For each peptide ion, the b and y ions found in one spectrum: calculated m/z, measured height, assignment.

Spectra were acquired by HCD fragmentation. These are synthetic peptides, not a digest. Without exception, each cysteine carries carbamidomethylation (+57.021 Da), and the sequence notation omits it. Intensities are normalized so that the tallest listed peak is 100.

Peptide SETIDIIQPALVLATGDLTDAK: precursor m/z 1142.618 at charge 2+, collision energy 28
217.082/3 b2
318.130/8 b3
434.225/3 y4
546.241/25 b5
659.325/26 b6
772.409/12 b7
820.405/12 y8
891.442/11 y9
900.467/7 b8
1004.526/10 y10
1103.594/8 y11
1216.678/8 y12
1287.715/5 y13
1384.768/100 y14
1512.827/34 y15
1625.911/24 y16
1854.022/6 y18

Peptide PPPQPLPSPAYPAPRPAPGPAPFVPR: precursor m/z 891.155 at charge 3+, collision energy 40
175.119/53 y1
186.124/5 y3++
195.113/59 b2
272.172/65 y2
392.229/29 y7++
420.224/59 b4
469.266/12 y9++
615.361/23 y5
630.361/8 b6
679.888/14 y13++
763.933/57 y15++
783.451/6 y7
840.473/5 y8
845.465/14 y16++
880.983/9 y17++
929.510/45 y18++
937.525/39 y9
973.026/14 y19++
1021.552/100 y20++
1077.578/7 b22++
1078.094/6 y21++
1105.615/38 y11
1126.621/80 y22++
1239.176/19 y24++

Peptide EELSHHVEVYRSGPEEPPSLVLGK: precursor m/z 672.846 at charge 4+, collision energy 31
147.113/29 y1
204.134/47 y2
259.092/21 b2
317.218/35 y3
354.173/8 b9+++
357.231/12 y7++
405.758/100 y8++
416.287/12 y4
470.279/6 y9++
529.371/6 y5
612.288/11 b10++
616.403/18 y6
626.959/6 b16+++
698.372/13 y19+++
713.456/74 y7
744.059/10 y20+++
762.365/7 b13++
773.069/16 y21+++
791.389/6 b21+++
810.508/57 y8
810.764/24 y22+++
810.892/9 b14++
814.936/8 y15++
864.470/11 y16++
875.413/19 b15++
928.991/23 y17++
939.935/42 b16++
978.525/10 y18++
1047.055/6 y19++

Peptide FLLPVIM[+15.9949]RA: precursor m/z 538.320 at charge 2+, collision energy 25
246.156/1 y2
261.160/76 b2
303.176/1 y5++
351.702/48 y6++
374.244/17 b3
393.191/1 y3
408.244/36 y7++
464.786/1 y8++
471.297/1 b4
493.796/1 b8++
506.276/4 y4
570.365/1 b5
605.344/4 y5
683.449/1 b6
702.397/100 y6
815.481/17 y7
830.484/1 b7
928.565/1 y8

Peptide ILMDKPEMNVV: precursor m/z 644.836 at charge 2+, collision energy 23
217.155/14 y2
227.175/83 b2
536.762/54 b9++
586.296/43 b10++
931.455/14 y8
958.474/16 b8
1062.496/100 y9
1072.517/69 b9
1171.585/11 b10
1175.580/7 y10

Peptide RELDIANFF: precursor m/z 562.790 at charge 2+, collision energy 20
166.086/23 y1
286.151/1 b2
313.155/50 y2
349.695/9 b6++
399.235/3 b3
406.717/19 b7++
427.198/6 y3
480.251/33 b8++
498.235/4 y4
514.262/6 b4
611.319/1 y5
627.346/31 b5
698.383/30 b6
726.346/1 y6
812.426/100 b7
839.430/1 y7
959.495/24 b8

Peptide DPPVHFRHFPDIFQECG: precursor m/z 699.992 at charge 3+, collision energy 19
213.087/6 b2
236.070/76 y2
365.113/16 y3
493.171/5 y4
546.267/1 b5
567.286/4 b9++
615.812/4 b10++
640.240/3 y5
673.325/9 b11++
693.336/1 b6
729.867/13 b12++
803.402/21 b13++
867.431/48 b14++
894.917/2 y14++
931.952/100 b15++
943.444/19 y15++
965.403/1 y8

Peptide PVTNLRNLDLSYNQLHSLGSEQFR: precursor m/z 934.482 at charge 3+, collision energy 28
175.119/9 y1
197.128/6 b2
298.176/3 b3
322.187/4 y2
412.219/1 b4
450.246/11 y3
512.283/8 b9++
525.303/1 b5
530.762/56 y9++
568.825/4 b10++
579.289/4 y4
587.304/12 y10++
612.341/8 b11++
651.333/8 y11++
666.321/7 y5
681.404/3 b6
693.872/2 b12++
708.355/15 y12++
723.342/47 y6
750.894/16 b13++
789.887/7 y13++
814.923/42 b14++
833.403/7 y14++
836.426/34 y7
871.465/16 b15++
889.945/31 y15++
908.531/5 b8
923.458/100 y8
939.995/44 b16++
947.458/3 y16++
983.511/26 b17++
1023.558/27 b9
1040.053/14 b18++
1060.517/64 y9
1061.022/3 y18++
1068.563/7 b19++
1112.079/2 b20++
1136.642/10 b10
1173.601/14 y10
1176.601/5 b21++
1223.674/8 b11
1240.630/5 b22++
1301.660/4 y11
1303.160/3 y22++
1314.164/2 b23++
1386.738/7 b12
1415.703/4 y12
1500.781/7 b13
1628.839/5 b14
1741.923/13 b15